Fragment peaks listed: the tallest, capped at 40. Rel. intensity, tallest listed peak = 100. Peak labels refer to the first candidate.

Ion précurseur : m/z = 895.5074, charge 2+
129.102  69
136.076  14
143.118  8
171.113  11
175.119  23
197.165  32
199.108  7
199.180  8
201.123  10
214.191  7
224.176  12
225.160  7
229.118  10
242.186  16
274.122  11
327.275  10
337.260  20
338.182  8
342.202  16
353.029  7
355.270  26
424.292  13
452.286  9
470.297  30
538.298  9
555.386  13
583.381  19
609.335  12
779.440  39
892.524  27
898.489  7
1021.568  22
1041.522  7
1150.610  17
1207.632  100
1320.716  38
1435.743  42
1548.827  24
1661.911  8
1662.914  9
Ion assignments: [(136.076, "immonium Y"), (143.118, "int. IG-CO"), (171.113, "int. IG"), (175.119, "y1"), (201.123, "int. TV"), (214.191, "a2"), (224.176, "b2-H2O"), (225.160, "b2-NH3"), (229.118, "int. ID"), (242.186, "b2"), (327.275, "a3"), (337.260, "b3-H2O"), (338.182, "y2"), (342.202, "int. LID"), (355.270, "b3"), (452.286, "b4-H2O"), (470.297, "b4"), (538.298, "y4"), (555.386, "a5"), (583.381, "b5"), (609.335, "y5"), (779.440, "y7"), (892.524, "y8"), (898.489, "b8"), (1021.568, "y9"), (1150.610, "y10"), (1207.632, "y11"), (1320.716, "y12"), (1435.743, "y13"), (1548.827, "y14"), (1661.911, "y15"), (1662.914, "y15 13C")]
Top candidate: KLIDIGEEIGLATVYR
Match confidence: confident, 99%
Also possible: none found
Formula: C81H136N20O25
Calculated mass: 1788.9985 Da
Precursor error: +0.9 ppm
Explained intensity: 80%
Bond coverage: 13 of 15
From protein: Ferric uptake regulation protein (fur, B6EHL8)
Protein positions: 42-57
Precursor neutral mass: 1789.000 Da

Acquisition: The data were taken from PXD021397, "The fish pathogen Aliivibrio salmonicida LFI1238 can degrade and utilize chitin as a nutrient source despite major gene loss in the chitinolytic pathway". The sample originates from Aliivibrio salmonicida LFI1238. Sample details: strain: LFI1238; medium: minimal medium with 1% beta-chitin as sole carbon source; time: mid-exponential phase. Proteolytic enzyme: trypsin. Acquired on Q Exactive with HCD.